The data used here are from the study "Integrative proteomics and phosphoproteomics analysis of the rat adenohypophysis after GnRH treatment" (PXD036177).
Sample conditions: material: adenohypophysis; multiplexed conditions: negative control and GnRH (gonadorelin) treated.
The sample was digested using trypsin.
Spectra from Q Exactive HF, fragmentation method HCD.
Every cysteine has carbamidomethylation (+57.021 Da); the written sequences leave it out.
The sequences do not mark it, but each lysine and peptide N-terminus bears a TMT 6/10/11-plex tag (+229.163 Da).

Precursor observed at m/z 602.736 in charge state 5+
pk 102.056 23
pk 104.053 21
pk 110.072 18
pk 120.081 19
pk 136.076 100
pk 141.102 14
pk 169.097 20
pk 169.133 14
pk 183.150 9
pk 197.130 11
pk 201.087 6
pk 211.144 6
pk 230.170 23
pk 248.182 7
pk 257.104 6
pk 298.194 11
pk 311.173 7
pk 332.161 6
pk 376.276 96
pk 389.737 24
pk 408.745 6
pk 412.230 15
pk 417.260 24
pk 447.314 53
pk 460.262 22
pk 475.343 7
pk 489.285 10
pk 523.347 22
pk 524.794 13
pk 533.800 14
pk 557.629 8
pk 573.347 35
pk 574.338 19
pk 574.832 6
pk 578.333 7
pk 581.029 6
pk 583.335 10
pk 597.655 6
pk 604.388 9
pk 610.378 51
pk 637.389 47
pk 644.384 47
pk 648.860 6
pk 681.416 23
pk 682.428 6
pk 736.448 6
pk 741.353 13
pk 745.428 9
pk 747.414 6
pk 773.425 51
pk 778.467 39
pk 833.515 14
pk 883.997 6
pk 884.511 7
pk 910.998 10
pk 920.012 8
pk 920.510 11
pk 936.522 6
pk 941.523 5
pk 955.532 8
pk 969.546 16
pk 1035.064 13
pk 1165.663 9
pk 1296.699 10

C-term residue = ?
That is lysine (K).

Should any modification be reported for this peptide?
No, none.

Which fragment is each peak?
376.28 is y1 | 447.31 is y2 | 610.38 is y3 | 681.42 is y4 | 778.47 is y5 | 389.74 is y5(2+) | 941.52 is y6 | 460.26 is b2 | 573.35 is b3 | 644.38 is b4 | 773.43 is b5 | 920.01 is b15(2+) | 969.55 is b16(2+) | 1035.06 is b17(2+) | 911.00 is b15-H2O(2+) | 745.43 is a5 | 141.10 is int. PA-CO | 169.10 is int. PA | 183.15 is int. PI-CO | 201.09 is int. AE | 211.14 is int. PI | 332.16 is int. YPA | 102.06 is imm(E) | 104.05 is imm(M) | 136.08 is imm(Y) | 230.17 is tag ion | 920.51 is b15(2+) M+1

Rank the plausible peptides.
TELAEPIAIRPTSETVMYPAYAK
Match probability: 0.99

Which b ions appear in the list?
b2, b3, b4, b5, b15, b16 and b17.